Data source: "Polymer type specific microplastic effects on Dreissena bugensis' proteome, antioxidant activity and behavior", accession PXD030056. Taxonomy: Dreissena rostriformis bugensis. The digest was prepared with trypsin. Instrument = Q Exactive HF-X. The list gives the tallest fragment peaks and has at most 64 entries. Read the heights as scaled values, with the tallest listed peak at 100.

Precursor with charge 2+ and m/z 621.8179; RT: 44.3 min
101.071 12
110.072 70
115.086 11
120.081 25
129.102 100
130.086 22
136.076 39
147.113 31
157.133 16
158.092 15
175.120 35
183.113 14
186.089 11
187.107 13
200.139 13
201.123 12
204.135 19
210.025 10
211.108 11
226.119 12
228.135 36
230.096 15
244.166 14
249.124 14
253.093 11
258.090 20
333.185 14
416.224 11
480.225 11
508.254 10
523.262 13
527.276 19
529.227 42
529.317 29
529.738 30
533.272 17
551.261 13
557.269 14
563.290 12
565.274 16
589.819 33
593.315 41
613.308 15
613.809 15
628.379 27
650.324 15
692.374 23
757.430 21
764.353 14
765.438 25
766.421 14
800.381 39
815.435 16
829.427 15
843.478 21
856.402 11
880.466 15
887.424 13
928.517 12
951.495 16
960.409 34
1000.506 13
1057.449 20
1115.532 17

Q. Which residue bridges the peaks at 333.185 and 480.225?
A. That is a gap of 147.040, so it matches methionine (M) with oxidation (residue mass 147.035).

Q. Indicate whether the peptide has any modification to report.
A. Yes. To report: oxidation on M8.

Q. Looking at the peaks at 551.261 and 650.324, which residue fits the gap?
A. Difference 99.063, in line with valine (V) (residue mass 99.068).

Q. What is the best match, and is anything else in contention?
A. LNADHVIM[+15.9949]GTR, 99%

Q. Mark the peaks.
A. imm H at 110.072, y1-NH3 at 158.092, y1 at 175.120, a2 at 200.139, b2-NH3 at 211.108, b2 at 228.135, y3 at 333.185, y4-CH4SO at 416.224, y4 at 480.225, y9^2+ at 508.254, a5 at 523.262, y10-CH4SO^2+ at 533.272, b5 at 551.261, y10^2+ at 565.274, precursor-CH4SO^2+ at 589.819, y5 at 593.315, precursor-NH3^2+ at 613.308, precursor-NH3^2+ isotope at 613.809, y6-CH4SO at 628.379, b6 at 650.324, y6 at 692.374, y7-CH4SO at 765.438, y7 at 829.427, y8-CH4SO at 880.466, y9-CH4SO at 951.495

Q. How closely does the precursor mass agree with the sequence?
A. Calc. m/z 621.8166, error +2.1 ppm.

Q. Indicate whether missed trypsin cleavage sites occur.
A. Missed cleavages: none.

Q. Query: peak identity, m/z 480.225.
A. The ion y4 accounts for m/z 480.225: the last 4 residues (MGTR), charge 1+.

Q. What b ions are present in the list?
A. b2, b5 and b6.